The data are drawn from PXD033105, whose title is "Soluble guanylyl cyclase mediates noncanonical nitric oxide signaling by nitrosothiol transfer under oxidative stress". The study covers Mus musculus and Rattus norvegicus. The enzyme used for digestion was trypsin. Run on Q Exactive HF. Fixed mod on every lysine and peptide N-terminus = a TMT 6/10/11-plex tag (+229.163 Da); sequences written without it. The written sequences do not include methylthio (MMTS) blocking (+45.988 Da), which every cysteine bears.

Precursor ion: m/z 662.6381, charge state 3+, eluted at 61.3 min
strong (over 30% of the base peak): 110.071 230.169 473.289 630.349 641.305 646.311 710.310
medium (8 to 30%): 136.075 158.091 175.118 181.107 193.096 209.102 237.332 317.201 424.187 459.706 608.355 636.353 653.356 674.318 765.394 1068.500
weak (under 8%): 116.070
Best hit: SVGYETSDAHATEM[+15.9949]SR
Chance of being right: 99%
Modifications: oxidation on M14
Elemental formula: C78[13C]4H129N22[15N]O32S
Precursor mass error: -3.7 ppm
Explained intensity: 87%
Cleavages seen: 9 of 15
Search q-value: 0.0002
Source protein: Xin actin-binding repeat-containing protein 2 (Xirp2, Q71LX6)
Residues the ladder does not order: V2-G3, T6-D8, T12-S15
Fragment assignments: [(110.07, "imm(H)"), (136.08, "imm(Y)"), (158.09, "y1-17"), (175.12, "y1"), (181.11, "internal AH-28"), (209.10, "internal AH"), (230.17, "intact tag"), (317.20, "b1"), (424.19, "y7(2+)"), (459.71, "y8(2+)"), (473.29, "b3"), (608.36, "a4"), (636.35, "b4"), (641.31, "precursor-64(3+)"), (646.31, "y6-64"), (674.32, "b11(2+)"), (710.31, "y6"), (765.39, "b5"), (1068.50, "b8")]